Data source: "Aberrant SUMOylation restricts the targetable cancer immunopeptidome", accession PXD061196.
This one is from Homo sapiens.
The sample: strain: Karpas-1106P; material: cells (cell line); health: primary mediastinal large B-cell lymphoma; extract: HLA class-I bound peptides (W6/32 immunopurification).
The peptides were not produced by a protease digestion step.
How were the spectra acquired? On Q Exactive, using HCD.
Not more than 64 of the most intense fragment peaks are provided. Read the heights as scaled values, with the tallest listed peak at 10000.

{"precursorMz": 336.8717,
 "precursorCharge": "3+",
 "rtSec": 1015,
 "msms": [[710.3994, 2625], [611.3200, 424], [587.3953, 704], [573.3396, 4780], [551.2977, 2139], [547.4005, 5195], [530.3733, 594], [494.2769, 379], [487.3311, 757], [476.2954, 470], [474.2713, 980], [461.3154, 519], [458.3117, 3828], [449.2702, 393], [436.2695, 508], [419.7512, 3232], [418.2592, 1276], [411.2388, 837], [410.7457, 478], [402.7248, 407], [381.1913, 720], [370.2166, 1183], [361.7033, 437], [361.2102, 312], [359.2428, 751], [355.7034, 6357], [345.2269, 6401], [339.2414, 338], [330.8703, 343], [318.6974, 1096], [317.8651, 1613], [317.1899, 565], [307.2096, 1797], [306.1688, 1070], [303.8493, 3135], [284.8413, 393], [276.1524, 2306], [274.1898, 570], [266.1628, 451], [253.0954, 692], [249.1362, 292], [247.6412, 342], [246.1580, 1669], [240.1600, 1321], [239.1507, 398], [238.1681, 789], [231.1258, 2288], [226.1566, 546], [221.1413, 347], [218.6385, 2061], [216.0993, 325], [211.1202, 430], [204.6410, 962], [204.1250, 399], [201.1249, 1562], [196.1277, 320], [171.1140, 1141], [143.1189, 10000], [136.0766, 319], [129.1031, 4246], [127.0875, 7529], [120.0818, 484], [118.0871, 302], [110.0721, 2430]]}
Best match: GLKHDIARV
Probability correct: 99%
Modified residues: none; Calculated monoisotopic mass: 1007.5876 Da; Bonds covered: 8 of 8; Precursor neutral mass: 1007.593 Da
Peak assignments: 110.07 is imm H | 118.09 is y1 | 143.12 is a2 | 171.11 is b2 | 218.64 is b4++ | 238.17 is internal KH-CO | 253.10 is internal HD | 266.16 is internal KH | 274.19 is y2 | 276.15 is b5++ | 317.87 is y8+++ | 330.87 is precursor-H2O+++ | 345.23 is y3 | 355.70 is y6++ | 381.19 is internal KHD | 410.75 is y7-H2O++ | 411.24 is y7-NH3++ | 418.26 is b4-H2O | 419.75 is y7++ | 436.27 is b4 | 458.31 is y4 | 476.30 is y8++ | 494.28 is internal LKHD | 551.30 is b5 | 573.34 is y5 | 710.40 is y6